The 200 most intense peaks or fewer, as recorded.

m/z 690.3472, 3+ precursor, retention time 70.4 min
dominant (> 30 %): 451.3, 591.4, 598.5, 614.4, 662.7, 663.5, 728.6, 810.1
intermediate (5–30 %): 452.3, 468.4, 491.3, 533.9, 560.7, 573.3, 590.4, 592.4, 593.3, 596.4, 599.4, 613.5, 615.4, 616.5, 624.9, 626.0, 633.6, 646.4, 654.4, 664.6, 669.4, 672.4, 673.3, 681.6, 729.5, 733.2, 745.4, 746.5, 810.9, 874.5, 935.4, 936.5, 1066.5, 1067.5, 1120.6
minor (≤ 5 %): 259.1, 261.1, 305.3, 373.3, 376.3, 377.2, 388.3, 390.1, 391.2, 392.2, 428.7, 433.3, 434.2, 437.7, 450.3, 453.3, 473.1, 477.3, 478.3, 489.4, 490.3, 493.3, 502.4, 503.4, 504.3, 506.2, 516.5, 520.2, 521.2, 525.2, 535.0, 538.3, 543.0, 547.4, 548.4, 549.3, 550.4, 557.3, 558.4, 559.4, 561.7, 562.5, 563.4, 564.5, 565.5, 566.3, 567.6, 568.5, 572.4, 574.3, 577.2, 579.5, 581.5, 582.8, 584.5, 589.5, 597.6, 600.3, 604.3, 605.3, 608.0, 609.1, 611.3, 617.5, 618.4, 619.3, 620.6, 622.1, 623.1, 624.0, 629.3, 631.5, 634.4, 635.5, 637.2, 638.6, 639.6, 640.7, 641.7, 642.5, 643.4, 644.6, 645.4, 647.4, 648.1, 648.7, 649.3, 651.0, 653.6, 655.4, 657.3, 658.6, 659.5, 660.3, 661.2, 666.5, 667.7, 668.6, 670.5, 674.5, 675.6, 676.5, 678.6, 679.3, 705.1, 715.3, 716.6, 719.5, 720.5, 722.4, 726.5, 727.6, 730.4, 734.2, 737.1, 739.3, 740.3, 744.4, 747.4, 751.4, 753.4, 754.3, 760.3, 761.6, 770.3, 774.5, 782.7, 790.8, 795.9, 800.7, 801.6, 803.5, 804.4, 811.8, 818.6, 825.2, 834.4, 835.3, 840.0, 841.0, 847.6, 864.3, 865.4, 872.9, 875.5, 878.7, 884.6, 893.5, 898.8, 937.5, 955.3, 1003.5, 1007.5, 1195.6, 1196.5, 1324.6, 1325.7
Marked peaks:
* 451.3 = y1
* 452.3 = y1+i
* 491.3 = b2
* 533.9 = b7^2
* 598.5 = b8^2
* 614.4 = y2
* 615.4 = y2+i
* 633.6 = y7^2
* 662.7 = b9^2
* 672.4 = b4-NH3
* 673.3 = b4-NH3+i
* 728.6 = b10^2
* 745.4 = y3
* 746.5 = y3+i
* 804.4 = b5
* 810.1 = b11^2
* 874.5 = y4
* 875.5 = y4+i
* 935.4 = b6
* 936.5 = b6+i
* 1003.5 = y5
* 1066.5 = b7
* 1067.5 = b7+i
* 1195.6 = b8
* 1196.5 = b8+i
* 1324.6 = b9
* 1325.7 = b9+i
Peptide: (tmtpro)-SVTPDMMEEMYK(tmtpro)
Estimated confidence: 99%
Modifications: a TMTpro tag on the N-terminus and a TMTpro tag on K12; Mass error: +1.0 ppm; Matched intensity: 53%; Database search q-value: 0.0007; Organism: Homo sapiens; Neutral mass: 2068.020 Da; Specificity: one end was not made by the enzyme

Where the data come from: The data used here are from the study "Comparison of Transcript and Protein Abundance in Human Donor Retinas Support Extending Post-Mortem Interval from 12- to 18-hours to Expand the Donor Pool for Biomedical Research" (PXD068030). The biological material was derived from Homo sapiens. Experimental condition: material: retina (macular punch inferior to fovea); mixed in multiplex: post-mortem interval 12 h and 18 h, 7 donors; fraction: high pH fraction 23% acetonitrile. The proteins had been digested by trypsin. MS instrument: Orbitrap Eclipse | fragmentation: CID. Low-resolution MS/MS; allow 0.5 m/z on fragment masses.